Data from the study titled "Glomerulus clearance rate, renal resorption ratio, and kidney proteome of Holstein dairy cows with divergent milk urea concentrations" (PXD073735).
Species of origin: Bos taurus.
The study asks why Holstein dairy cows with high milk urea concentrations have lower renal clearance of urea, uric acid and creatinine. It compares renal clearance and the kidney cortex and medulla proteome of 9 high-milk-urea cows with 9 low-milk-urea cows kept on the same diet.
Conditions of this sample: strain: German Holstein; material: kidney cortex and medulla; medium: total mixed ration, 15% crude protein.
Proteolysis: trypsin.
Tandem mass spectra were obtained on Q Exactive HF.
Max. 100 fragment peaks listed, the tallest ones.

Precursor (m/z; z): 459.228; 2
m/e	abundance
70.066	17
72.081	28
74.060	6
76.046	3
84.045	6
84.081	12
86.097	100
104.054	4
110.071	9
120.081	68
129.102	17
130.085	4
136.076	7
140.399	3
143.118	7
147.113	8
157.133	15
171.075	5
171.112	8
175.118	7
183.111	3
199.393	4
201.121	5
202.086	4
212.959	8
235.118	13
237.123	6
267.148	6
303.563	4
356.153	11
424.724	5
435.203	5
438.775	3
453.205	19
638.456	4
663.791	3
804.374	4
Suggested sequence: LGFFPHEA (confidence 0.95)
Monoisotopic mass: 916.4443 Da | Explained intensity: 60% | Bond coverage: 4 of 7 | Source protein: Guanine nucleotide exchange factor for Rab-3A (RAB3IL1, Q2KJ58) | Measured neutral mass: 916.441 Da | Residues the ladder does not order: H6-A8
Identified fragments:
y3: 356.15
y4: 453.21
y7: 804.37
b2: 171.11
y4-H2O: 435.20
a2: 143.12
int(PH): 235.12
imm P: 70.07
imm E-H2O: 84.05
imm L/I: 86.10
imm H: 110.07
imm F: 120.08